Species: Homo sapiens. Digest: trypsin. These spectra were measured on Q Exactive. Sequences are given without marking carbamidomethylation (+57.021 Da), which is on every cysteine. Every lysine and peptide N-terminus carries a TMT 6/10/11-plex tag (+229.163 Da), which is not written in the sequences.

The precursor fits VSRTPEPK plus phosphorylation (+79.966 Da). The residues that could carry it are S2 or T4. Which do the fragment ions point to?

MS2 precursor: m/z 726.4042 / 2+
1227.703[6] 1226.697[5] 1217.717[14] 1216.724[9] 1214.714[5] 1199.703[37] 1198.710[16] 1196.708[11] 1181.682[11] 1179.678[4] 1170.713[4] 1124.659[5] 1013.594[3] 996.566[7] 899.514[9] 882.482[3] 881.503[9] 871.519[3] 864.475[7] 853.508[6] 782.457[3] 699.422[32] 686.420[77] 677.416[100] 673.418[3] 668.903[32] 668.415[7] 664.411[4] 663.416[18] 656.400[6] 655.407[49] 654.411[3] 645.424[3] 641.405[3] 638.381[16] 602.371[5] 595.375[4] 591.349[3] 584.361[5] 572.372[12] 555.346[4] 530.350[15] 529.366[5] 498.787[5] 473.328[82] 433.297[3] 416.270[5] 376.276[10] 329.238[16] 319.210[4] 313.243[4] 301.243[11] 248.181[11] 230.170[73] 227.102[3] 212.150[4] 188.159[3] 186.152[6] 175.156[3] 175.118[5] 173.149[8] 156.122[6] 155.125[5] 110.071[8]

On the basis of b2 at 416.270 and b3 at 572.372, the site that fits is T4, not S2. Modified at T4: VSRT(ph)PEPK.

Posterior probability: 0.99
Ion assignments: 230.17 = tag ion | 301.24 = a1 | 329.24 = b1 | 376.28 = y1 | 416.27 = b2 | 473.33 = y2 | 555.35 = b3-NH3 | 572.37 = b3 | 584.36 = y3-H2O | 602.37 = y3 | 655.41 = b4-H3PO4 | 677.42 = parent-H3PO4++ | 699.42 = y4 | 782.46 = y5-H3PO4 | 881.50 = b6-H3PO4